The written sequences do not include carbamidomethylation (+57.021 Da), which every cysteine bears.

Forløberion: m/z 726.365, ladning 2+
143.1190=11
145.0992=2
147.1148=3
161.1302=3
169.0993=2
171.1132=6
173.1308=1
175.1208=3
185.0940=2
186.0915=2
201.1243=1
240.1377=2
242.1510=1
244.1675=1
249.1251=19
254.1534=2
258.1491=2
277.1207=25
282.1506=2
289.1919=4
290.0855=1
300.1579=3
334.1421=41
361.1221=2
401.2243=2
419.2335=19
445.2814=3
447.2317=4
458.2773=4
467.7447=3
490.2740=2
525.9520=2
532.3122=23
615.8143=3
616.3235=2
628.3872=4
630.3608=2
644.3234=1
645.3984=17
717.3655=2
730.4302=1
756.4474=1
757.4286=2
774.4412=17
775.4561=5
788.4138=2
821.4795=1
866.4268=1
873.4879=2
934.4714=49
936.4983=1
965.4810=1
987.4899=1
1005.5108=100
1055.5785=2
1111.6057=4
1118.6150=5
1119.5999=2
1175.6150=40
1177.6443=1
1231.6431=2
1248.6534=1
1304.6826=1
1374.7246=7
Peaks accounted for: 1005.5108 is y8, 934.4714 is y7, 334.1421 is b3, 1175.6150 is y10, 277.1207 is b2, 532.3122 is y4, 249.1251 is a2, 419.2335 is a4, 774.4412 is y6, 645.3984 is y5, 143.1190 is imm K(ac), 171.1132 is int(GI), 447.2317 is b4, 467.7447 is y7++, 300.1579 is int(EGI), 445.2814 is y3, 147.1148 is y1, 717.3655 is prec-H2O++, 258.1491 is y2-NH3, 361.1221 is int(ACE), 173.1308 is int(IS-CO), 201.1243 is int(IS), 242.1510 is int(GIA), 644.3234 is y11-NH3++, 987.4899 is y8-H2O
Peptide: FEGIACEISK(ac)QK, 0.70; FEGIACEISKQK(ac), 0.20
Same sequence; the site is what is uncertain.
Protein: Complement component C9 (C9, P02748)
Position in protein: 534-545
Species: Homo sapiens
Observed mass: 1450.715 Da

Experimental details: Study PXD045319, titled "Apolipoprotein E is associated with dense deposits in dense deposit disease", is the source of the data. This sample is of Homo sapiens origin. Proteolysis: trypsin.